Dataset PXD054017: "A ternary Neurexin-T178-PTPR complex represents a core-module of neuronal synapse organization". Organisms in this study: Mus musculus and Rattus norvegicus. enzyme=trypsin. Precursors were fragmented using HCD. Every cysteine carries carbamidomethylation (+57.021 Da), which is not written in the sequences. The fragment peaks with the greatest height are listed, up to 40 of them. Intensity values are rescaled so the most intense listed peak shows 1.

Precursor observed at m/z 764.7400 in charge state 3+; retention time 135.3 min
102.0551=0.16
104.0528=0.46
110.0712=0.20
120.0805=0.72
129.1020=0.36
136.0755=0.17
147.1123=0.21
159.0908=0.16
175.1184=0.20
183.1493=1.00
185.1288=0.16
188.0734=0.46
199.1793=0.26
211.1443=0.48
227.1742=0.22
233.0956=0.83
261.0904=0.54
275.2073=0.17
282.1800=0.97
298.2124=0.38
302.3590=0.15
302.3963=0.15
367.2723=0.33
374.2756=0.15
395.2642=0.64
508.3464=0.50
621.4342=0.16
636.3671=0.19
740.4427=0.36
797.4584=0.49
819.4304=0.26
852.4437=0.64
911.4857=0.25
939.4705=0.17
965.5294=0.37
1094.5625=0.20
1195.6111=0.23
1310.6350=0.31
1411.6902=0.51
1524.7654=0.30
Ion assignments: 183.1493 = int(PI-CO), 282.1800 = int(PIA), 233.0956 = a2, 120.0805 = immonium F, 395.2642 = int(PIAI), 852.4437 = y7, 261.0904 = b2, 1411.6902 = y12, 508.3464 = int(PIAII), 211.1443 = int(PI), 104.0528 = immonium M, 298.2124 = int(IAI), 965.5294 = y8, 129.1020 = y1-H2O, 1310.6350 = y11, 1524.7654 = y13, 199.1793 = int(II-CO), 819.4304 = y14^2, 911.4857 = y16^2, 1195.6111 = y10, 227.1742 = int(II), 147.1123 = y1, 1094.5625 = y9, 636.3671 = y5, 275.2073 = y2, 621.4342 = int(PIAIII), 185.1288 = int(IA), 102.0551 = immonium E, 374.2756 = y3
Best hit: MEPIAIIITDTEISEFDVKK
Confidence in the match: secure
Calculated mass: 2291.1971 Da; Precursor mass error: +0.5 ppm; Explained intensity: 80%; Neutral mass: 2291.198 Da; Residues the ladder does not order: M1-E2, P3-I4, A5-I6, S14-E15, F16-D17